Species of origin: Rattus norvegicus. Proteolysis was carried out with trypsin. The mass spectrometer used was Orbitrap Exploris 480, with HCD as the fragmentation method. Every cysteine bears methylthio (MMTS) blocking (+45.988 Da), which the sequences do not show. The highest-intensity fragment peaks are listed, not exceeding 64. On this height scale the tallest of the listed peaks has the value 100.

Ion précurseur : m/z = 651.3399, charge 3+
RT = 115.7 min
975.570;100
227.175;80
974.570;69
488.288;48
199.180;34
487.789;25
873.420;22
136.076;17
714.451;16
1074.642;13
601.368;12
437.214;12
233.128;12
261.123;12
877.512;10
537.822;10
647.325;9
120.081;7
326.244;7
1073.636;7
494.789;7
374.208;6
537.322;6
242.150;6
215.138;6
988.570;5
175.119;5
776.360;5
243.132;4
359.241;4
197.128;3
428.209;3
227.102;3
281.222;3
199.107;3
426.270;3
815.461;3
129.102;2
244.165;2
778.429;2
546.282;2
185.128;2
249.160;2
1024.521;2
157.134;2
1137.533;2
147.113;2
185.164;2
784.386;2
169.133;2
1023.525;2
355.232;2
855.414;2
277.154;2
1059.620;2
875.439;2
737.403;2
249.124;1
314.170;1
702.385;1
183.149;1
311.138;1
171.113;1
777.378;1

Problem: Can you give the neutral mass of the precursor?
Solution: In daltons, 1950.998, from (m/z − 1.00728) × 3.

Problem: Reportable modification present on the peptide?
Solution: No.

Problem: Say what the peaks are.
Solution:
* 175.119 = y1 +R
* 546.282 = y4 +ANW
* 647.325 = y5 +T
* 776.360 = y6 +E
* 873.420 = y7 +P
* 437.214 = y7++
* 1137.533 = y9 +YT
* 242.150 = b3 +AGL
* 355.232 = b4 +L
* 426.270 = b5 +A
* 815.461 = b8 +LEF
* 855.414 = y7-H2O
* 428.209 = y7-H2O++
* 120.081 = imm F
* 136.076 = imm Y

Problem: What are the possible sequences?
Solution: AGLLALEFYTPETANWR 99%